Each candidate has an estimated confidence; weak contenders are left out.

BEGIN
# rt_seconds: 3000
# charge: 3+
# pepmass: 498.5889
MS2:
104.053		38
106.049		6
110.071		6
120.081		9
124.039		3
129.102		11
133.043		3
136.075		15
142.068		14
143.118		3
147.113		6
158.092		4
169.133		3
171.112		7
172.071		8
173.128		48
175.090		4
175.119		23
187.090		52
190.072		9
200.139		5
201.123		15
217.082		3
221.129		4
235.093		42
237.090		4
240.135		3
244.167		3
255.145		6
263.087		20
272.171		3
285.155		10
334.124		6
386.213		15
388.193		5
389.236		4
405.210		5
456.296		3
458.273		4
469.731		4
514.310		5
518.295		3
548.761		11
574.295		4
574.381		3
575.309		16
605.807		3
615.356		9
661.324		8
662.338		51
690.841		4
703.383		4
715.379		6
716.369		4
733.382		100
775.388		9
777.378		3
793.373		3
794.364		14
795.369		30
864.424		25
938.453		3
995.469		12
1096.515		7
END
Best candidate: IGNLTGYC[Carbamidomethyl]TKPNR
ID confidence: 0.98
Elemental formula: C63H104N20O20S
Theoretical neutral mass: 1492.7456 Da
Share of listed intensity explained: 19%
Organism: Mus musculus
Order not shown by the fragments: P11-N12
Marked peaks: {"175.119": "y1", "386.213": "y3", "514.310": "y4", "615.356": "y5", "775.388": "y6", "388.193": "y6++", "938.453": "y7", "469.731": "y7++", "995.469": "y8", "1096.515": "y9", "548.761": "y9++", "690.841": "y12++", "171.112": "b2", "285.155": "b3", "158.092": "y1-NH3", "143.118": "a2", "133.043": "Imm-C(cam)", "136.075": "Imm-Y"}

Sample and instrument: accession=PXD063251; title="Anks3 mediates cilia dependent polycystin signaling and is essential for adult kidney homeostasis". organism=Mus musculus. The sample: strain: Pkd1 flox/flox; Pax8rtTA; TetOCre; material: primary kidney cell culture; extract: anti-Anks3 immunoprecipitate, 75 kDa gel band. The digesting enzyme was trypsin. MS used: Q Exactive Plus.